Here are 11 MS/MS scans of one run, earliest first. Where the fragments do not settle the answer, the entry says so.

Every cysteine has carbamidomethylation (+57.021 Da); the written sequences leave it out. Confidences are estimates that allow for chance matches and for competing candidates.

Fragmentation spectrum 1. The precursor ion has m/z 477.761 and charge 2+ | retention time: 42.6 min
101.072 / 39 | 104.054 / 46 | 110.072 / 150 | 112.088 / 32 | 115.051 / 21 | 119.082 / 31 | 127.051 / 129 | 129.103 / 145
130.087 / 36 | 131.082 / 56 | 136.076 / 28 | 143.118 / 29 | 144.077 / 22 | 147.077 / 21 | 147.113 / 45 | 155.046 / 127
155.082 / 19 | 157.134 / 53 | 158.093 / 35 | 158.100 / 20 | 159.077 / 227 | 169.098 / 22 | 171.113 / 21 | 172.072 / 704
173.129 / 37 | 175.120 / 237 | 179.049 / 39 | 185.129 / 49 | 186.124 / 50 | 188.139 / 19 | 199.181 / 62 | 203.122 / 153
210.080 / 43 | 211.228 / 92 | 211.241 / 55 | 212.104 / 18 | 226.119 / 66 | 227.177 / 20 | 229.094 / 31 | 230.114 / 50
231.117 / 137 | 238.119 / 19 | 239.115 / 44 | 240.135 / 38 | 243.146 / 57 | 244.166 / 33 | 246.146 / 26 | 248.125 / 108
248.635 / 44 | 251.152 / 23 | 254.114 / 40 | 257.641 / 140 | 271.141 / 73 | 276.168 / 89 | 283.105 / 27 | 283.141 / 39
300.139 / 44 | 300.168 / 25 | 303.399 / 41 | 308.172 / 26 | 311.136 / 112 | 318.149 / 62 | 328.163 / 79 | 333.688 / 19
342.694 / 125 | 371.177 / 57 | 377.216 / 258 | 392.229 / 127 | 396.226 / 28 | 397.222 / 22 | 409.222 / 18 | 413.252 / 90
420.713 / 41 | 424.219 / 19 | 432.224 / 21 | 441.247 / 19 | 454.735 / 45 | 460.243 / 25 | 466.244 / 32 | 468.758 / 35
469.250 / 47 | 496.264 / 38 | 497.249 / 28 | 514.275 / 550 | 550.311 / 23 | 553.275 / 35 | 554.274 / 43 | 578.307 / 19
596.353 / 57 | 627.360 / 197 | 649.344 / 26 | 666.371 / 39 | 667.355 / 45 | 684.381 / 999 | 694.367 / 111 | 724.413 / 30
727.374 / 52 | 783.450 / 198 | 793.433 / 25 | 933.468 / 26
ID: GNVGLHTTR
Conf.: confident, 99%
Next best: none in contention
Mods: none | Bond coverage: 7 of 8 | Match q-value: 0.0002 | Precursor neutral mass: 953.507 Da
Assignments: {"110.072": "imm. H", "112.088": "imm. R-17", "143.118": "int. GL-28", "144.077": "a2", "155.046": "b2-17", "158.093": "y1-17", "171.113": "int. GL", "172.072": "b2", "175.120": "y1", "239.115": "int. HT", "243.146": "a3", "248.635": "y4-18^2", "251.152": "int. LH", "254.114": "b3-17", "257.641": "y4^2", "271.141": "b3", "276.168": "y2", "300.168": "a4", "308.172": "int. GLH", "311.136": "b4-17", "328.163": "b4", "333.688": "y6-18^2", "342.694": "y6^2", "377.216": "y3", "392.229": "y7^2", "409.222": "int. GLHT", "413.252": "a5", "424.219": "b5-17", "441.247": "b5", "468.758": "prec-18^2", "469.250": "prec-17^2", "496.264": "y4-18", "497.249": "y4-17", "514.275": "y4", "550.311": "a6", "578.307": "b6", "627.360": "y5", "666.371": "y6-18", "667.355": "y6-17", "684.381": "y6", "783.450": "y7"}

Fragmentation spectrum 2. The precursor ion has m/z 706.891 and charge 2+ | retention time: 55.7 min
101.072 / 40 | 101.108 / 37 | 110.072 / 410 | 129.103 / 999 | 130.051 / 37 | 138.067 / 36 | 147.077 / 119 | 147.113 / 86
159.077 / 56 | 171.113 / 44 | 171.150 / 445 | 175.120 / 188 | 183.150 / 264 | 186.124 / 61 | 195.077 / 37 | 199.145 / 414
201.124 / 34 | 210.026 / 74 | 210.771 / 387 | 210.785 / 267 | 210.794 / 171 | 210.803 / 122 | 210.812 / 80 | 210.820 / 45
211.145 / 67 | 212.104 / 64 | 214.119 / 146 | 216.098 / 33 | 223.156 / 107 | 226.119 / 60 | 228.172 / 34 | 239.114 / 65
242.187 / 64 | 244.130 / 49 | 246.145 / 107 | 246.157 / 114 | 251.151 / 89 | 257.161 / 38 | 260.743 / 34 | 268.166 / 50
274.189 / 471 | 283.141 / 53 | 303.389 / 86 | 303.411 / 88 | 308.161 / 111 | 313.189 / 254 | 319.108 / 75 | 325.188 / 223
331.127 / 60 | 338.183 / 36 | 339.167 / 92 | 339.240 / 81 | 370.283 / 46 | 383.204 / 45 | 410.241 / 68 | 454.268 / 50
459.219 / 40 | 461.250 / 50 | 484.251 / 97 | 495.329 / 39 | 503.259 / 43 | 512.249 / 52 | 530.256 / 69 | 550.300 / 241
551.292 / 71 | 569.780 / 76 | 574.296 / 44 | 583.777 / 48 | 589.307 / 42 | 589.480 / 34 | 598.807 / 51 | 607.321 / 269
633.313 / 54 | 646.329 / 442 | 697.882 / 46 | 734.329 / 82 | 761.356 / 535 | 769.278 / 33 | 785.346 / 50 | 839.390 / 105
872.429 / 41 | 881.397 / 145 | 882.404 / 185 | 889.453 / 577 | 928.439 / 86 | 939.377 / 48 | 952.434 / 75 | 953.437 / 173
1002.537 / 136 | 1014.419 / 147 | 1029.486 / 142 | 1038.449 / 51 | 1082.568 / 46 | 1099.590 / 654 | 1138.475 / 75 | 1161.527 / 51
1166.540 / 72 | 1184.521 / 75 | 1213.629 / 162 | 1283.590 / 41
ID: VVNPIKDGQSQAR picked at isotope +1
Conf.: confident, 99%
Next best: none in contention
Mods: none | Bond coverage: 10 of 12 | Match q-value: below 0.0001 | Precursor neutral mass: 1411.767 Da (M+1 peak)
Assignments: {"101.072": "imm. Q", "101.108": "imm. K", "171.150": "a2", "175.120": "y1", "199.145": "b2", "246.157": "y2", "313.189": "b3", "325.188": "int. NPI", "339.240": "int. PIK", "410.241": "b4", "454.268": "int. PIKD", "461.250": "y4", "550.300": "y10^2", "589.307": "y5", "598.807": "y11-17^2", "607.321": "y11^2", "646.329": "y6", "697.882": "prec-17^2", "761.356": "y7", "872.429": "y8-17", "889.453": "y8", "1002.537": "y9", "1082.568": "y10-17", "1099.590": "y10", "1213.629": "y11"}

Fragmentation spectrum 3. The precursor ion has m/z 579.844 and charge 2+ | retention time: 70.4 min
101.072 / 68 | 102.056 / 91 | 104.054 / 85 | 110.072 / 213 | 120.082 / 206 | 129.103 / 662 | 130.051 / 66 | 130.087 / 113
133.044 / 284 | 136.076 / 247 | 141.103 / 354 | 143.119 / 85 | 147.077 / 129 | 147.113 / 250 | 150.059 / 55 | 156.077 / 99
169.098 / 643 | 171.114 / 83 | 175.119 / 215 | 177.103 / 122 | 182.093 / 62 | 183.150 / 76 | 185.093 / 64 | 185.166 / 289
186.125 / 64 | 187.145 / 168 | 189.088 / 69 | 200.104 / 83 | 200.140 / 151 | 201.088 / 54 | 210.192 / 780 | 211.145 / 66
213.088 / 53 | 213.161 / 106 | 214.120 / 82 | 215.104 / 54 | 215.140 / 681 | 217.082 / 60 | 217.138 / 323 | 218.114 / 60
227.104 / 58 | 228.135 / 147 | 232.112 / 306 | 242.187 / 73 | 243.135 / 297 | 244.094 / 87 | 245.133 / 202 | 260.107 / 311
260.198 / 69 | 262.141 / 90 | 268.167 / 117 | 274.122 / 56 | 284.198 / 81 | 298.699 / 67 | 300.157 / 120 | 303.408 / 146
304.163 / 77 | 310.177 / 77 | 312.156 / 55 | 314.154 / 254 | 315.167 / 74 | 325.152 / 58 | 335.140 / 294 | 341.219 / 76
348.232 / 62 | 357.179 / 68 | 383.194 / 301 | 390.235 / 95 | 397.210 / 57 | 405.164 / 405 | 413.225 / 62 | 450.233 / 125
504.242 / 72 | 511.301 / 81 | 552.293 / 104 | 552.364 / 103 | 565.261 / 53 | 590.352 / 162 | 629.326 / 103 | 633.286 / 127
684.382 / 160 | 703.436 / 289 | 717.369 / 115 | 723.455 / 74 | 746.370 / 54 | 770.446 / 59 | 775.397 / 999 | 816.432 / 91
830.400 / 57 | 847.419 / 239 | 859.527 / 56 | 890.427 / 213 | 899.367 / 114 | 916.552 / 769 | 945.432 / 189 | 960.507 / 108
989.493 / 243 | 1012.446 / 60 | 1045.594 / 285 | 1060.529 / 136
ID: IEGGVISLKDK
Conf.: confident, 99%
Next best: none in contention
Mods: none | Bond coverage: 9 of 10 | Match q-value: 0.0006 | Precursor neutral mass: 1157.673 Da
Assignments: {"102.056": "imm. E", "129.103": "y1-18", "130.087": "y1-17", "147.113": "y1", "215.140": "a2", "243.135": "b2", "262.141": "y2", "300.157": "b3", "357.179": "b4", "390.235": "y3", "590.352": "y5", "703.436": "y6", "859.527": "y8", "916.552": "y9", "1045.594": "y10"}

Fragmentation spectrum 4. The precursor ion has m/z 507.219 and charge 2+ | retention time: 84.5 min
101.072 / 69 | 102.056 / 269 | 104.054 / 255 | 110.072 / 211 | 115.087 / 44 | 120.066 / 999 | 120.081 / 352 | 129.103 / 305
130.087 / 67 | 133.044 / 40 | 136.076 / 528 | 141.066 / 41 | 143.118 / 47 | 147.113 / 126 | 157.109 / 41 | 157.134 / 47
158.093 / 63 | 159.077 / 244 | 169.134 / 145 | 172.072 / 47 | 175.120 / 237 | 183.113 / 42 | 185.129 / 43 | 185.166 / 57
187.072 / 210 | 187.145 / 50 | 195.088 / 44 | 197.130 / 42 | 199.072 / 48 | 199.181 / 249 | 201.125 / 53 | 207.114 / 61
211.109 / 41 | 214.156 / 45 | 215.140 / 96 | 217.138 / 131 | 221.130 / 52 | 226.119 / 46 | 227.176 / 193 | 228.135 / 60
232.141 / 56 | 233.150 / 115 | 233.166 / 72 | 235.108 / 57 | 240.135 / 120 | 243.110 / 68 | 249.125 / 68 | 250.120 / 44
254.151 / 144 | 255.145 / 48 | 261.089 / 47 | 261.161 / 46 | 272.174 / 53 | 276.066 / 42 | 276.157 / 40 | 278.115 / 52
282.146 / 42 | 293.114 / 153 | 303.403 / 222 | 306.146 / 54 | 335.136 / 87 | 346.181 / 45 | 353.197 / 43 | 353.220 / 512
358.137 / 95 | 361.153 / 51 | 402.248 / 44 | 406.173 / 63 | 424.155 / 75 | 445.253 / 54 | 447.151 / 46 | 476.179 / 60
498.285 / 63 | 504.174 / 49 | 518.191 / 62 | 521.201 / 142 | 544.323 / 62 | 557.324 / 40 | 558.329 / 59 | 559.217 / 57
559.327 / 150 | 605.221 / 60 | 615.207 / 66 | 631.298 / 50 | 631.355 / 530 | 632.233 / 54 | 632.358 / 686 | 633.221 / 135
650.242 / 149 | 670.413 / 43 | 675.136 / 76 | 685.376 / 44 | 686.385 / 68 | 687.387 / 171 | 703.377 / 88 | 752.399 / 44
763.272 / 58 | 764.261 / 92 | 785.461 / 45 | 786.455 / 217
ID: DAGNYEMIT
Conf.: confident, 99%
Next best: none in contention
Mods: none | Bond coverage: 6 of 8 | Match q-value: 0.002 | Precursor neutral mass: 1012.423 Da
Assignments: {"102.056": "y1-18", "104.054": "imm. M", "120.066": "y1", "136.076": "imm. Y", "159.077": "a2", "187.072": "b2", "215.140": "y2-18", "233.150": "y2", "243.110": "int. AGN", "335.136": "int. GNY", "346.181": "y3-18", "358.137": "b4", "406.173": "int. AGNY", "424.155": "int. YEM", "504.174": "b5-17", "521.201": "b5", "632.233": "b6-18", "633.221": "b6-17", "650.242": "b6", "763.272": "b7-18", "764.261": "b7-17"}

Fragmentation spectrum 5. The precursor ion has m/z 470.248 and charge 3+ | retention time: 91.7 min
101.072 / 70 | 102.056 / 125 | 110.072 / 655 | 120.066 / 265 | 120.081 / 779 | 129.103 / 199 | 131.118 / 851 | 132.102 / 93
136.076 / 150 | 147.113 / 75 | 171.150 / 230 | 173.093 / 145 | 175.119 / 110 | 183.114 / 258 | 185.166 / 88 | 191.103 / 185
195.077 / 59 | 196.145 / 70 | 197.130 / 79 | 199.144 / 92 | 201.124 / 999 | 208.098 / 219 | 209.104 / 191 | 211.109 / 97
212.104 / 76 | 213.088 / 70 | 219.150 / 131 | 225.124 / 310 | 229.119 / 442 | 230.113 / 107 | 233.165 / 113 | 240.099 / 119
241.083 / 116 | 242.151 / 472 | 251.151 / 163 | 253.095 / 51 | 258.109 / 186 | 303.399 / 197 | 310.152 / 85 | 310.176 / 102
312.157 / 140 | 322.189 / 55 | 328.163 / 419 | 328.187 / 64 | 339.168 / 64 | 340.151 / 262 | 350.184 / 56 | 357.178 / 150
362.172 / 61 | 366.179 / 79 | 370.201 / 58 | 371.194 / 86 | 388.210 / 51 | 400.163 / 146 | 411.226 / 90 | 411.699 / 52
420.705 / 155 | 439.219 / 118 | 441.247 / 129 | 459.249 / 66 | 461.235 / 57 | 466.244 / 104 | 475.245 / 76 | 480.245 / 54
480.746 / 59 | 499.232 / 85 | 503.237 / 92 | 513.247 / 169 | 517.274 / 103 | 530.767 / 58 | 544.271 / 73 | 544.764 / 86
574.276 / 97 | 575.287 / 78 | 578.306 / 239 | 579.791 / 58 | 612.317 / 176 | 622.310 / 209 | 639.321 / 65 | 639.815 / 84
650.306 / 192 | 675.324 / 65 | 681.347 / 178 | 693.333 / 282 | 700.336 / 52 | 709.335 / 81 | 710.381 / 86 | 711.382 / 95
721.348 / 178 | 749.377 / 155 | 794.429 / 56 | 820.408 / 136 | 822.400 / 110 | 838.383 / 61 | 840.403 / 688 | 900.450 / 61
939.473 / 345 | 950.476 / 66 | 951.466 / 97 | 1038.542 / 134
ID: no confident match
Precursor neutral mass: 1407.722 Da

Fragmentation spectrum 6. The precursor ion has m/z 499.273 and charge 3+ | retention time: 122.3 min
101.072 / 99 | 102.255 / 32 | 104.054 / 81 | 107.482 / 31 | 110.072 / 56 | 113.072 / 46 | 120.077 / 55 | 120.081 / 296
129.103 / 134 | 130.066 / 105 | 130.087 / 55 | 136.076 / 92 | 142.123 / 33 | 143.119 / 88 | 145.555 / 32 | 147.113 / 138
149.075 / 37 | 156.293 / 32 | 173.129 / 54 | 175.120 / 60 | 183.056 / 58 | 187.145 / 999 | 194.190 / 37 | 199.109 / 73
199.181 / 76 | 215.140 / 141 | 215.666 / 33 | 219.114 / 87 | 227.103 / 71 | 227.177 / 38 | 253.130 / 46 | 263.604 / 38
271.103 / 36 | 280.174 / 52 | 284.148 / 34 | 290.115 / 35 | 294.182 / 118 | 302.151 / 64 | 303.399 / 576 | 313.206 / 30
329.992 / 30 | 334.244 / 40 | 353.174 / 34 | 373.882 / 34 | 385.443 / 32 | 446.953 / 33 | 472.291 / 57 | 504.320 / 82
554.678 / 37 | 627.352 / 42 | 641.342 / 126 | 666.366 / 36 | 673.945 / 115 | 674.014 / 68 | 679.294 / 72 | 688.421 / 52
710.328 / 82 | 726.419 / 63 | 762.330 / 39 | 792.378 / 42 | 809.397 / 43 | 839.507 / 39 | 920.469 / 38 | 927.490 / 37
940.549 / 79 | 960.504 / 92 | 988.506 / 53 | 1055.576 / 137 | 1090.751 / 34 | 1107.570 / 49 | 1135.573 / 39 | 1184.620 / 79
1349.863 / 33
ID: no peptide assigned
Precursor neutral mass: 1494.797 Da

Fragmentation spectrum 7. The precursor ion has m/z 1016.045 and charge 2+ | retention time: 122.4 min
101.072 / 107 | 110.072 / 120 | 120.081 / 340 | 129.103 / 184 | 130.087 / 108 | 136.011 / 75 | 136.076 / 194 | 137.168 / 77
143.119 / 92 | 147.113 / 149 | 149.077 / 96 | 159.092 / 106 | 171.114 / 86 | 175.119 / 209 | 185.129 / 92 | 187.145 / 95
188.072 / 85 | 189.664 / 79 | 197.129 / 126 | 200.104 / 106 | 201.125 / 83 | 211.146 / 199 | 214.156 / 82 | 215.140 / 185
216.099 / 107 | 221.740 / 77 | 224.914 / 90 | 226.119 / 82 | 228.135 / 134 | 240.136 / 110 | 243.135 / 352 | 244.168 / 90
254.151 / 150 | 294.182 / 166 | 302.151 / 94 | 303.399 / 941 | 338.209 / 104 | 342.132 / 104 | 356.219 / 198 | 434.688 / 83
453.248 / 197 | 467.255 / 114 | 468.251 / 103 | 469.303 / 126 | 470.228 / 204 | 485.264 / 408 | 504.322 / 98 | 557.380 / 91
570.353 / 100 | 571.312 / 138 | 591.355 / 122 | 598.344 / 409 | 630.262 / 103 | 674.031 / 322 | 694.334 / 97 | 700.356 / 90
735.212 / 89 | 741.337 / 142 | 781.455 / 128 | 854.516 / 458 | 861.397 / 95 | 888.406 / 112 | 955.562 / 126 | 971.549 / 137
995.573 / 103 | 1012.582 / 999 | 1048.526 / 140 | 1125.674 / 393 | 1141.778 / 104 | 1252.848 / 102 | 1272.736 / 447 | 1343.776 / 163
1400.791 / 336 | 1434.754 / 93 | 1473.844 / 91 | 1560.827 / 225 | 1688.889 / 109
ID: GTIAGACGAFIGTPAEVALVR
Conf.: confident, 99%
Next best: none in contention
Mods: only the fixed ones | Bond coverage: 11 of 20 | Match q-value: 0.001 | Precursor neutral mass: 2030.075 Da
Assignments: {"120.081": "imm. F", "175.119": "y1", "200.104": "int. AGA", "244.168": "a3", "254.151": "b3-18", "453.248": "b6-18", "468.251": "int. PAEVA", "557.380": "y5", "741.337": "b9-18", "854.516": "y8", "888.406": "b10-18", "955.562": "y9", "1012.582": "y10", "1125.674": "y11", "1272.736": "y12", "1343.776": "y13", "1400.791": "y14", "1560.827": "y15", "1688.889": "y17"}

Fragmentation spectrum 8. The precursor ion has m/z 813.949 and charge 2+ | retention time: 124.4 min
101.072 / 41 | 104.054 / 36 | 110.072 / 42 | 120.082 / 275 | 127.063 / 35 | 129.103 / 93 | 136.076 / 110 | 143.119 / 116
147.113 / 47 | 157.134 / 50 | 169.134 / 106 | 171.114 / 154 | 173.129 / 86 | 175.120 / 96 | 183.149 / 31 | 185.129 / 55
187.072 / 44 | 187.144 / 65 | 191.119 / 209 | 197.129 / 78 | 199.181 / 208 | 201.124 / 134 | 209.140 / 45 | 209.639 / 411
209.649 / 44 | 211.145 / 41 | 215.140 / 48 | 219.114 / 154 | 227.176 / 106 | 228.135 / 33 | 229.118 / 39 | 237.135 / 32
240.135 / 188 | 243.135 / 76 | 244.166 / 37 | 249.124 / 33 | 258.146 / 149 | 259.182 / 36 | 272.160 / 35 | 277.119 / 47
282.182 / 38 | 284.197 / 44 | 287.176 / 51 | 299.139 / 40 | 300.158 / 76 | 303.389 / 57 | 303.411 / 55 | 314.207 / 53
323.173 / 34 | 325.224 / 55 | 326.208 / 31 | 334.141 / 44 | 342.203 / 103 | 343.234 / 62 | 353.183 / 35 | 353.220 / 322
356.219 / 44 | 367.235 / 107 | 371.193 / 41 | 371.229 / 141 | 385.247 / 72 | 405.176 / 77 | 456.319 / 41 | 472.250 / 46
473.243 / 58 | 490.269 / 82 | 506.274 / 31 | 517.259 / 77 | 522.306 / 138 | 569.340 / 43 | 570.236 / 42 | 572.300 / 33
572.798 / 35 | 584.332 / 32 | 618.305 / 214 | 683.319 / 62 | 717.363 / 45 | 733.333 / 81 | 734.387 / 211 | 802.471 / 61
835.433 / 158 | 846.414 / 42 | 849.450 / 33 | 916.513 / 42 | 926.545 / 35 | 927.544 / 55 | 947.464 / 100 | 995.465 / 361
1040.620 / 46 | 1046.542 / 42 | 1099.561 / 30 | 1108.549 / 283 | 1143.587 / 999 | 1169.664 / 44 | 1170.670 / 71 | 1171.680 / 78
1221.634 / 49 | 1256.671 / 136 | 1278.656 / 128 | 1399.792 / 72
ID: AVSILPVTLDTPMNR
Conf.: confident, 99%
Next best: none in contention
Mods: none | Bond coverage: 11 of 14 | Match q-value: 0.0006 | Precursor neutral mass: 1625.883 Da
Assignments: {"104.054": "imm. M", "143.119": "a2", "171.114": "b2", "175.120": "y1", "240.135": "b3-18", "258.146": "b3", "314.207": "int. SIL", "343.234": "a4", "353.220": "b4-18", "371.229": "b4", "517.259": "y4", "572.300": "y10^2", "572.798": "y10^2 M+1", "618.305": "y5", "733.333": "y6", "846.414": "y7", "947.464": "y8", "1046.542": "y9", "1143.587": "y10", "1256.671": "y11"}

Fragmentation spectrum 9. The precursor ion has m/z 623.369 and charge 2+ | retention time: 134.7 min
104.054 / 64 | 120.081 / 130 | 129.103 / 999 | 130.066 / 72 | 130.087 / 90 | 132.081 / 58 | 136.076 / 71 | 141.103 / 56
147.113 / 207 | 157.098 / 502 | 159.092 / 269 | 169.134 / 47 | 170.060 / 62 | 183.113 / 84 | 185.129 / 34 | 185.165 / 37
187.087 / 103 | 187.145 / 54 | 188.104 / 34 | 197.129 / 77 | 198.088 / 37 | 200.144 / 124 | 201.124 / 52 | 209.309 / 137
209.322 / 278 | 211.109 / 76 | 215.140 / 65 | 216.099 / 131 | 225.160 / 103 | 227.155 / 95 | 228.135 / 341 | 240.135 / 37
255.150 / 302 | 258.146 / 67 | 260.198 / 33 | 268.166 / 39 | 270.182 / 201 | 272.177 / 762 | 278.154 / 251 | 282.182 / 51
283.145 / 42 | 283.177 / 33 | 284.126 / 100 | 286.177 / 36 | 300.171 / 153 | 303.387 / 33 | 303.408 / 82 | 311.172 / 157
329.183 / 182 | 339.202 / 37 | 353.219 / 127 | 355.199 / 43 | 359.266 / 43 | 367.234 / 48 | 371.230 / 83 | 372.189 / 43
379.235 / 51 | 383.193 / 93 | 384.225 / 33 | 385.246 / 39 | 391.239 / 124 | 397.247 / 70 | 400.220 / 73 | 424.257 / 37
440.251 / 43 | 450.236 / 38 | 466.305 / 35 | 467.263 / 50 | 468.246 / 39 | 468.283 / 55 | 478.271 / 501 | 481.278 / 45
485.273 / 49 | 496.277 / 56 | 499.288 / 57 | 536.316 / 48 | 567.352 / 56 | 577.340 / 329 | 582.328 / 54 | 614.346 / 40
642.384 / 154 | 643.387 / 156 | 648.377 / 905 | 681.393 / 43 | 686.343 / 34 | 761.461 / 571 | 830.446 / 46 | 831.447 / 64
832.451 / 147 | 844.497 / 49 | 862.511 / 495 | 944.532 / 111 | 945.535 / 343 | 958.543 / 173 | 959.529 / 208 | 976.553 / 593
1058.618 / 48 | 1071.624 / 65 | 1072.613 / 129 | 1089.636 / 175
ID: GVLNTIAVSLMK
Conf.: confident, 99%
Next best: none in contention
Mods: none | Bond coverage: 10 of 11 | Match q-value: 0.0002 | Precursor neutral mass: 1244.723 Da
Assignments: {"104.054": "imm. M", "129.103": "a2", "130.087": "y1-17", "147.113": "y1", "157.098": "b2", "183.113": "int. SL-18", "185.129": "int. IA", "187.145": "int. TI-28", "188.104": "int. NT-28", "197.129": "int. TI-18", "198.088": "int. NT-18", "201.124": "int. SL", "215.140": "int. TI", "216.099": "int. NT", "228.135": "int. LN", "240.135": "int. AVS-18", "258.146": "int. AVS", "268.166": "int. TIA-18", "270.182": "b3", "278.154": "y2", "286.177": "int. TIA", "311.172": "int. LNT-18", "329.183": "int. LNT", "371.230": "int. IAVS", "384.225": "b4", "385.246": "int. TIAV", "391.239": "y3", "400.220": "int. NTIA", "467.263": "b5-18", "468.246": "b5-17", "478.271": "y4", "485.273": "b5", "536.316": "y10-18^2", "577.340": "y5", "648.377": "y6", "761.461": "y7", "844.497": "y8-18", "862.511": "y8", "958.543": "y9-18", "959.529": "y9-17", "976.553": "y9", "1071.624": "y10-18", "1072.613": "y10-17", "1089.636": "y10"}

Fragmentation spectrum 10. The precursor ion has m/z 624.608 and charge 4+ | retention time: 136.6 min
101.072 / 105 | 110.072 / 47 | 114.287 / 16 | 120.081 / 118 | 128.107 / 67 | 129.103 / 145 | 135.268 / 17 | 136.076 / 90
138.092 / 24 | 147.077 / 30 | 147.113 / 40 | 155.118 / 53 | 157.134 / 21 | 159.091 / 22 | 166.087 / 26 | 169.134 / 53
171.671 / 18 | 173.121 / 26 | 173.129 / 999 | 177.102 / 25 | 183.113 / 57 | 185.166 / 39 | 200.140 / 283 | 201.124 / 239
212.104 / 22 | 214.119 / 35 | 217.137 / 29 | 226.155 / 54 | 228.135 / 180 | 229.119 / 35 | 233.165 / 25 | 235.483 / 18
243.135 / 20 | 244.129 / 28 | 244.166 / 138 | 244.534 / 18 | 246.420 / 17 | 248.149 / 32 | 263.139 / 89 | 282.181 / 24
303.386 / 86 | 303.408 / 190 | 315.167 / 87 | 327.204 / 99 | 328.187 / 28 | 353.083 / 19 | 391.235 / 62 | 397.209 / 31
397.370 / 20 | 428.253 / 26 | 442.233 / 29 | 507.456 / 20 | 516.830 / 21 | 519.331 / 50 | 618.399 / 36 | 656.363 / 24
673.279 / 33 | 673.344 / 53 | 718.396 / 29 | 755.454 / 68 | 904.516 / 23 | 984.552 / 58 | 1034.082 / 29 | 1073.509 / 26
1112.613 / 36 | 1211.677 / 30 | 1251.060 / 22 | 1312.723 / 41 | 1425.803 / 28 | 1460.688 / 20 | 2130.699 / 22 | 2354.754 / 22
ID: TVNLVDLADKLTVEEVHVKFPK picked at isotope +1
Conf.: confident, 99%
Next best: none in contention
Mods: none | Bond coverage: 14 of 21 | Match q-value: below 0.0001 | Precursor neutral mass: 2494.403 Da (M+1 peak)
Assignments: {"110.072": "imm. H", "120.081": "imm. F", "129.103": "y1-18", "147.113": "y1", "173.129": "a2", "183.113": "b2-18", "200.140": "int. NL-28", "201.124": "b2", "214.119": "int. VN", "226.155": "y2-18", "228.135": "int. NL", "229.119": "int. DL", "244.129": "int. DK", "244.166": "y2", "315.167": "b3", "327.204": "int. VNL", "328.187": "int. LVD", "391.235": "y3", "428.253": "b4", "442.233": "int. NLVD", "519.331": "y4", "618.399": "y5", "755.454": "y6", "984.552": "y17^2", "1034.082": "y18^2", "1112.613": "y9", "1211.677": "y10", "1312.723": "y11", "1425.803": "y12"}

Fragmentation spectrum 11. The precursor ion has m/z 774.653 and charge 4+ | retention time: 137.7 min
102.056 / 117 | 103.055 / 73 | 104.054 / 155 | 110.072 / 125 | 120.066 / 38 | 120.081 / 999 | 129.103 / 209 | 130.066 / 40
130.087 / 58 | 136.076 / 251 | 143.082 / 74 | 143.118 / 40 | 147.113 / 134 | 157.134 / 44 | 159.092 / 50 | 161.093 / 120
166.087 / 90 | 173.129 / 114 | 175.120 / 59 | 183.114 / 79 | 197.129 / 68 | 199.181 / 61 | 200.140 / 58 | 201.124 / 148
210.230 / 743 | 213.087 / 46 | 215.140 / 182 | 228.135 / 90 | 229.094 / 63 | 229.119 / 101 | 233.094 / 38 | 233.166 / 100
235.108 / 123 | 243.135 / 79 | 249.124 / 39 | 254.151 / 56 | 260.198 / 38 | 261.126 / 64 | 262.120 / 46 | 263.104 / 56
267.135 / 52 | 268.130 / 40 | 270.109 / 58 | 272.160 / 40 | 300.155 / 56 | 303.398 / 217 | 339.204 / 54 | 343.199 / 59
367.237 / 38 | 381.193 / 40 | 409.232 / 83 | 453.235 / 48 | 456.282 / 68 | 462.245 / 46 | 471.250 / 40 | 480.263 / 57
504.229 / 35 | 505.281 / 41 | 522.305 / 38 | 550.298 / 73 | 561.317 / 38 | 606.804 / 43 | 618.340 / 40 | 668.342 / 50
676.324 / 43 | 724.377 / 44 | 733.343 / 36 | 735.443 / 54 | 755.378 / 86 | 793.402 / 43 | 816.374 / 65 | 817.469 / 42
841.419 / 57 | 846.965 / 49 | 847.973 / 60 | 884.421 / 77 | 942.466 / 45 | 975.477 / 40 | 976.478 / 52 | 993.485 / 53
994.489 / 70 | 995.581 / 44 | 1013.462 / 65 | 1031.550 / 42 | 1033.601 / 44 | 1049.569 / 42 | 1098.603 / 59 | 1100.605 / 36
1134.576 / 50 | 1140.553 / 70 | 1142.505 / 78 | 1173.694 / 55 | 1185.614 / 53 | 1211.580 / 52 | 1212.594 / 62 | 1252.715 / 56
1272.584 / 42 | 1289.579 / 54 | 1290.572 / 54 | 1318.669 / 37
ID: VKELYKELGLPSTYAIFEEESYNMIK picked at isotope +1
Conf.: probable, 90%
Next best: none in contention
Mods: none | Bond coverage: 11 of 25 | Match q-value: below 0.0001 | Precursor neutral mass: 3094.583 Da (M+1 peak)
Assignments: {"102.056": "imm. E", "104.054": "imm. M", "120.081": "imm. F", "129.103": "y1-18", "130.087": "y1-17", "136.076": "imm. Y", "147.113": "y1", "260.198": "y2", "300.155": "int. ELG", "339.204": "b3-18", "505.281": "y4", "668.342": "y5", "755.378": "y6", "846.965": "b15^2", "884.421": "y7", "1013.462": "y8", "1142.505": "y9", "1173.694": "b10", "1289.579": "y10", "1290.572": "y10 M+1"}

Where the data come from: Organism of origin: Drosophila melanogaster. Proteolytic enzyme: trypsin. Fragmentation by HCD.